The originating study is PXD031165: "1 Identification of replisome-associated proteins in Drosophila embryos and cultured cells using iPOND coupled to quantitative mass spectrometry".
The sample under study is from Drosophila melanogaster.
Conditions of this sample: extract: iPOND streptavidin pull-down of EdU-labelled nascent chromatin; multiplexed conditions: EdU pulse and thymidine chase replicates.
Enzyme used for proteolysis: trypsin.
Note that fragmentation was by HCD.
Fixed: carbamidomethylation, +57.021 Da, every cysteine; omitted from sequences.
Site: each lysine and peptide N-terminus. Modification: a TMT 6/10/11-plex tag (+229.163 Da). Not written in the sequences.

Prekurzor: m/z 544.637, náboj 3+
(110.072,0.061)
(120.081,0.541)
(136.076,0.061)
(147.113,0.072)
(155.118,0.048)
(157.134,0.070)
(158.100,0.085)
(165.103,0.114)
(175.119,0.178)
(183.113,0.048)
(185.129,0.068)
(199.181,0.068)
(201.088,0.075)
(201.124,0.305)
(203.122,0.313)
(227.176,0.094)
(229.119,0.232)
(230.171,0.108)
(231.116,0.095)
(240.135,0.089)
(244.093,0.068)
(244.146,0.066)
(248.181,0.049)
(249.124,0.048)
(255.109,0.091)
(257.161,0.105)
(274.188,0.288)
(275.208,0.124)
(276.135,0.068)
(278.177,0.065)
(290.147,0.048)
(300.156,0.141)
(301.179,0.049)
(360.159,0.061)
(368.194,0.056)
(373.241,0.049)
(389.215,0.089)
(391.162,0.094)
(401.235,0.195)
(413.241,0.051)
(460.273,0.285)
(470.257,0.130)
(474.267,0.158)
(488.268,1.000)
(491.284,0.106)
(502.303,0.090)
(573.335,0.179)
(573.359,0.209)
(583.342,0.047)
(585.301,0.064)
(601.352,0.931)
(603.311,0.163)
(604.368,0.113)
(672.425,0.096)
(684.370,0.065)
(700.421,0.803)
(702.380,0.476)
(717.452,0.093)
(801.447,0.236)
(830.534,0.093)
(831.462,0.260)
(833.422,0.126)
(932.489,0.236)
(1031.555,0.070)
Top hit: GNSIVMVEALDRV [confident]
Modified residues: only the fixed ones | Elemental formula: C67[13C]4H123N18[15N]O22S | Theoretical neutral mass: 1630.8915 Da | Intensity explained: 70% | Bond coverage: 10 of 12 | Source protein: Probable small nuclear ribonucleoprotein G (SNRPG, Q9VXE0) | Species: Drosophila melanogaster
Identified fragments: 157.134 [internal-AL-CO] | 183.113 [internal-SI-H2O] | 185.129 [internal-AL] | 201.088 [internal-EA] | 201.124 [internal-SI] | 203.122 [internal-VM-CO] | 229.119 [internal-VE] | 230.171 [tag ion] | 231.116 [internal-VM] | 257.161 [y2-NH3] | 274.188 [y2] | 300.156 [internal-VEA] | 360.159 [internal-MVE] | 373.241 [a2] | 389.215 [y3] | 401.235 [b2] | 413.241 [internal-VEAL] | 460.273 [a3] | 470.257 [b3-H2O] | 488.268 [b3] | 502.303 [y4] | 573.335 [y5] | 573.359 [a4] | 583.342 [b4-H2O] | 601.352 [b4] | 672.425 [a5] | 684.370 [y6-H2O] | 700.421 [b5] | 702.380 [y6] | 801.447 [y7] | 831.462 [b6] | 932.489 [y8] | 1031.555 [y9]